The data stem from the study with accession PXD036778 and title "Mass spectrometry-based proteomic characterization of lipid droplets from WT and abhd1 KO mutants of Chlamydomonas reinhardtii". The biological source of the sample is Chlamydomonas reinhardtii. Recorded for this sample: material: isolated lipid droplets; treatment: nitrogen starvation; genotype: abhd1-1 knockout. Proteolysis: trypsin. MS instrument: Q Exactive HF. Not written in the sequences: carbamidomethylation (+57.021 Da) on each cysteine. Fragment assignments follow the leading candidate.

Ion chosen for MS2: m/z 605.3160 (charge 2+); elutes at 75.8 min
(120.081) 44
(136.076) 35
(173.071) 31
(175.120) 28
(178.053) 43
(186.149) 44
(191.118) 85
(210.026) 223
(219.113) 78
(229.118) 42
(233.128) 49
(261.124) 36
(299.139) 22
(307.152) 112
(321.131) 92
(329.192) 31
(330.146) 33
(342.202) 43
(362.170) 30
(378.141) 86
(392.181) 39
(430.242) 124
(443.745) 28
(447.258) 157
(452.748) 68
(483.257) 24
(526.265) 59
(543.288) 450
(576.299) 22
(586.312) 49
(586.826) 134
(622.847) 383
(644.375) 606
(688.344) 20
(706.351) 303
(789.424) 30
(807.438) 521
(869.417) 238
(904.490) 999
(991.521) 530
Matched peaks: 175.120 y1 +R, 329.192 y3 +GP, 430.242 y4 +T, 644.375 y6 +TI, 807.438 y7 +Y, 904.490 y8 +P, 452.748 y8^2, 991.521 y9 +S, 219.113 b2 +AF, 789.424 y7-H2O, 443.745 y8-H2O^2, 191.118 a2, 233.128 PY-CO internal, 261.124 PY internal, 362.170 PYT internal, 120.081 imm(F), 136.076 imm(Y)
Match: AFSPYTITGPR [99%]
PTMs: none; Molecular formula: C56H84N14O16; Mass error: -1.3 ppm; Backbone bonds with an ion: 7 of 10; From protein: Translocon Sec61/SecY plug domain-containing protein (CHLRE_03g171350v5, A8IEL6); Residues whose order the peaks leave open: A1-F2, T6-I7, G9-P10